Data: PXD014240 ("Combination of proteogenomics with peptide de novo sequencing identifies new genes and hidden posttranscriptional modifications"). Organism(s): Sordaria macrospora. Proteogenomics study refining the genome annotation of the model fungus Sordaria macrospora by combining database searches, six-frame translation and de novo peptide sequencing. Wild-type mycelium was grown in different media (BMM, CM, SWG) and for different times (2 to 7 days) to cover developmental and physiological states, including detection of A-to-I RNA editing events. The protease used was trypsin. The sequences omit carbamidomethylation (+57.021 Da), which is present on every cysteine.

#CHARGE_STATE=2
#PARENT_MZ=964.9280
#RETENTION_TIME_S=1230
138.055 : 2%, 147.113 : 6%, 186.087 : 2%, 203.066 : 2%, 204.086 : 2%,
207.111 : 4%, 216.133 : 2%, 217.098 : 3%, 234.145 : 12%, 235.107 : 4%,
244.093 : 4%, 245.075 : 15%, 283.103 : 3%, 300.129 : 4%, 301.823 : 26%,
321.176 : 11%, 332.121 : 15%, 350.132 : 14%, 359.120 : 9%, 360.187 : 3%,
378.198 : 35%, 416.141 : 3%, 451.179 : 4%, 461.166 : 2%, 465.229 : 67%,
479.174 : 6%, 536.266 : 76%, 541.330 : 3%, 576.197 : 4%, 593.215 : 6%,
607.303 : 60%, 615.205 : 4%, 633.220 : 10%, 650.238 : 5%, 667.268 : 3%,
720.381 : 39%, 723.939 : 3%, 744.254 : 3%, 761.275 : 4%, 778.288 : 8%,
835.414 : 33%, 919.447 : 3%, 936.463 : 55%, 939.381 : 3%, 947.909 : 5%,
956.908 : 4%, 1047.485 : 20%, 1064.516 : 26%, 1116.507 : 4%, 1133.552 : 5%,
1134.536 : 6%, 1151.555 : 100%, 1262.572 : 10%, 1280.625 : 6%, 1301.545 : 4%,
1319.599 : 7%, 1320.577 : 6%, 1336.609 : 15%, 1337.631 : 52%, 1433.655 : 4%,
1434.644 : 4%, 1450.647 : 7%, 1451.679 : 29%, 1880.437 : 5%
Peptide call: FSDENGQSQTDLAASGSSK 99%
Formula: C77H121N23O35
Calculated monoisotopic mass: 1927.8395 Da
Error: +1.0 ppm
Explained intensity: 80%
Species: Sordaria macrospora
Precursor neutral mass: 1927.841 Da
Stretches of unproven order: F1-S2
What each peak is: 147.113 [y1+] | 186.087 [int. GQ] | 203.066 [int. SD] | 207.111 [a2+] | 216.133 [y2-H2O+] | 217.098 [b2-H2O+] | 234.145 [y2+] | 235.107 [b2+] | 244.093 [int. EN] | 245.075 [int. DE] | 300.129 [int. NGQ] | 321.176 [y3+] | 332.121 [b3-H2O+] | 350.132 [b3+] | 359.120 [int. DEN] | 360.187 [y4-H2O+] | 378.198 [y4+] | 416.141 [int. DENG] | 451.179 [a4+] | 461.166 [b4-H2O+] | 465.229 [y5+] | 479.174 [b4+] | 536.266 [y6+] | 576.197 [b5-NH3+] | 593.215 [b5+] | 607.303 [y7+] | 633.220 [b6-NH3+] | 650.238 [b6+] | 720.381 [y8+] | 761.275 [b7-NH3+] | 778.288 [b7+] | 835.414 [y9+] | 919.447 [y10-NH3+] | 936.463 [y10+] | 1047.485 [y11-NH3+] | 1064.516 [y11+] | 1133.552 [y12-H2O+] | 1134.536 [y12-NH3+] | 1151.555 [y12+] | 1262.572 [y13-NH3+] | 1319.599 [y14-NH3+] | 1336.609 [y14+] | 1433.655 [y15-NH3+]